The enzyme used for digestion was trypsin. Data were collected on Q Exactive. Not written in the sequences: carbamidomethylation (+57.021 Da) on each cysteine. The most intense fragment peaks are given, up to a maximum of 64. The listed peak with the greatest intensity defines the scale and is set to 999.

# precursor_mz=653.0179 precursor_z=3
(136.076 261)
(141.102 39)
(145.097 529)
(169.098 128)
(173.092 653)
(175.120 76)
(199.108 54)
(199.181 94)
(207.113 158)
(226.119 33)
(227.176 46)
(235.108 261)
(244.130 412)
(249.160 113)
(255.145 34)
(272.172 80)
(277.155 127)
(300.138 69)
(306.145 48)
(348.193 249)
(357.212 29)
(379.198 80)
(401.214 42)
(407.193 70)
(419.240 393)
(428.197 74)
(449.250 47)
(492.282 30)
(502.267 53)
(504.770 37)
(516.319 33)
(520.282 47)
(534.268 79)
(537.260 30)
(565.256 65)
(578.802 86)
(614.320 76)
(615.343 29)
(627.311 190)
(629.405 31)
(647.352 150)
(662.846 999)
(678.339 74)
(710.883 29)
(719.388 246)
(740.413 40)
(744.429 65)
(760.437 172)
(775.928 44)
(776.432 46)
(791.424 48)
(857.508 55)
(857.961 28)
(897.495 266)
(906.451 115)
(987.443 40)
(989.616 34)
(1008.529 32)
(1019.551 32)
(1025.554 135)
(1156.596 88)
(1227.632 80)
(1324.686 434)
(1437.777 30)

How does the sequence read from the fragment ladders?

A precursor at m/z 653.0179 with charge 3+ means a neutral mass of 1956.032 Da.

y ions in order from the C-terminus, measured from water plus a proton (19.018):
y1 175.120: +156.102 = R
y2 272.172: +97.052 = P
y3 419.240: +147.068 = F
y4 534.268: +115.028 = D
y5 647.352: +113.084 = L/I
y6 760.437: +113.085 = L/I
y7 897.495: +137.058 = H
y8 1025.554: +128.059 = Q
y9 1156.596: +131.042 = M
y10 1227.632: +71.036 = A
y11 1324.686: +97.054 = P
y12 1437.777: +113.091 = L/I
Step from the final y ion to the whole peptide (MH+): 519.26 = a gap, left open

b fragments, read from the N-terminus, starting with one proton (1.007):
b2 173.092: +172.085 = a gap that could be A + T
b3 244.130: +71.038 = A
b4 407.193: +163.063 = Y
b5 520.282: +113.089 = L/I

What the steps support is <172.085>AYLLPAMQHLLDFPR; they leave the rest open. Any L could be I.

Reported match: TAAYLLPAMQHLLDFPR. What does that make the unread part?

172.085 = TA (calculated 172.085)
The whole peptide comes to 1956.029 Da, against 1956.032 measured.

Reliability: very high
Marked peaks:
  136.076 Imm-Y
  141.102 int PA-28
  145.097 a2
  169.098 int PA
  173.092 b2
  175.120 y1
  199.181 int LL-28
  207.113 int AY-28
  226.119 b3-18
  227.176 int LL
  235.108 int AY
  244.130 b3
  249.160 int YL-28
  255.145 y2-17
  272.172 y2
  277.155 int YL
  300.138 int PAM
  306.145 int AAY
  348.193 int AYL
  379.198 a4
  407.193 b4
  419.240 y3
  428.197 int PAMQ
  449.250 y7^2
  492.282 a5
  502.267 b5-18
  504.770 y8-17^2
  520.282 b5
  534.268 y4
  565.256 int PAMQH
  578.802 y9^2
  614.320 y10^2
  647.352 y5
  662.846 y11^2
  678.339 int PAMQHL
  719.388 y12^2
  760.437 y6
  775.928 y13^2
  776.432 y13^2 13C
  897.495 y7
  1008.529 y8-17
  1025.554 y8
  1156.596 y9
  1227.632 y10
  1324.686 y11
  1437.777 y12